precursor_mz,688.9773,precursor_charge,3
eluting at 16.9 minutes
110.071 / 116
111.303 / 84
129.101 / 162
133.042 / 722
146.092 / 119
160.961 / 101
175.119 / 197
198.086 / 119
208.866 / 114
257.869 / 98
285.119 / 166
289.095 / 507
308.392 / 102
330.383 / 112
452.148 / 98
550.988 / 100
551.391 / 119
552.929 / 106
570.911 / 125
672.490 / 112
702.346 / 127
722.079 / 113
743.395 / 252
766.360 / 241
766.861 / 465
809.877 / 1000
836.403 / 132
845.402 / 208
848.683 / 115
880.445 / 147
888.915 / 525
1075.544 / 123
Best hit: AGC[Carbamidomethyl]SASGAC[Carbamidomethyl]YSLHHATMKR
Confidence: fairly high, 90%
Modified residues: carbamidomethylation on C3 and carbamidomethylation on C9; Calculated monoisotopic mass: 2063.9088 Da; Cleavages seen: 8 of 18; Protein: C-type lectin domain family 14 member A (CLEC14A, Q86T13); Location: 29-47; Protein's organism: Homo sapiens; Neutral mass: 2063.910 Da; Residues the ladder does not order: A1-C3, G7-A8, C9-L12, H14-K18
Interpreted peaks:
110.071 / 116 [imm. H]
111.303 / 84 [?]
129.101 / 162 [?]
133.042 / 722 [imm. C(cam)]
146.092 / 119 [?]
160.961 / 101 [?]
175.119 / 197 [y1]
198.086 / 119 [?]
208.866 / 114 [?]
257.869 / 98 [?]
285.119 / 166 [?]
289.095 / 507 [b3]
308.392 / 102 [?]
330.383 / 112 [?]
452.148 / 98 [?]
550.988 / 100 [?]
551.391 / 119 [?]
552.929 / 106 [?]
570.911 / 125 [?]
672.490 / 112 [?]
702.346 / 127 [y11++]
722.079 / 113 [?]
743.395 / 252 [y6]
766.360 / 241 [y13++]
766.861 / 465 [?]
809.877 / 1000 [y14++]
836.403 / 132 [y15-H2O++]
845.402 / 208 [y15++]
848.683 / 115 [?]
880.445 / 147 [y7]
888.915 / 525 [y16++]
1075.544 / 123 [?]

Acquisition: The sample was sourced from Homo sapiens. The data were collected using HCD fragmentation.